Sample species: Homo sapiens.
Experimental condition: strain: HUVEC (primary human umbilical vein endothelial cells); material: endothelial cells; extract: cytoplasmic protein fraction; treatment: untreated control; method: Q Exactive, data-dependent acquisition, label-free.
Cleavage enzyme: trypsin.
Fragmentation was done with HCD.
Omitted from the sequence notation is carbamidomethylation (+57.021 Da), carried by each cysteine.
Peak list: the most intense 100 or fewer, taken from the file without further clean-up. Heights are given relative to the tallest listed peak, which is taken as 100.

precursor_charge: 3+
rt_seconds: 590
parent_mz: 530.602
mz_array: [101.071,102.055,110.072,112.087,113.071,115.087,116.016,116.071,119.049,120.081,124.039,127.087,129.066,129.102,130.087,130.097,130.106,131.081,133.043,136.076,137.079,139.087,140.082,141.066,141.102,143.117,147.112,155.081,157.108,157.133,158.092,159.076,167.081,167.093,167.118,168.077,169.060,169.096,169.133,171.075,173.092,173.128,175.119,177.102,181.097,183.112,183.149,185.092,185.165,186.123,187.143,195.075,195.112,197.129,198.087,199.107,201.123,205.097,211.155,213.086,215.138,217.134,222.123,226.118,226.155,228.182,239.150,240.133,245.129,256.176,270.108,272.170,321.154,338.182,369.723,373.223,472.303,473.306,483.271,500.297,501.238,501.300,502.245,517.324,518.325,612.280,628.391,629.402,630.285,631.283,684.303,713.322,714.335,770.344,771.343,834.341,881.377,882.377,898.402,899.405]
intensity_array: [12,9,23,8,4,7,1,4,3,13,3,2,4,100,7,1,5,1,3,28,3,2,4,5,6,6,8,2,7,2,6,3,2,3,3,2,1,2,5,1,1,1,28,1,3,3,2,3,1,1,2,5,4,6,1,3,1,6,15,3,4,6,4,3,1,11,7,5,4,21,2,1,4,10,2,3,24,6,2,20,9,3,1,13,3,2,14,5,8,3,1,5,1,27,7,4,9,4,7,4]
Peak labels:
175.12,y1
338.18,y2
501.24,y3
630.29,y4
834.34,y6
256.18,b2
500.30,b4
628.39,b5
157.11,y1-H2O
158.09,y1-NH3
321.15,y2-NH3
612.28,y4-H2O
713.32,y5-CH4SO
770.34,y6-CH4SO
898.40,y7-CH4SO
239.15,b2-NH3
120.08,b2-NH3^2
483.27,b4-NH3
369.72,b6-H2O^2
228.18,a2
472.30,a4
373.22,int. PFK
101.07,Imm-Q
102.06,Imm-E
112.09,Imm-R-NH3
136.08,Imm-Y
137.08,Imm-Y+i
473.31,a4+i
501.30,b4+i
502.25,y3+i
631.28,y4+i
771.34,y6-CH4SO+i
899.41,y7-CH4SO+i
First choice: RVPFKQGM(ox)EYYR (confidence 0.99)
Chemical formula: C72H108N20O19S
Matched intensity: 47%
Backbone bonds with an ion: 8 of 11
Source protein: Acylamino-acid-releasing enzyme (APEH, P13798)
Species: Homo sapiens
Measured neutral mass: 1588.784 Da
Stretches of unproven order: R1-V2, P3-F4, G7-M8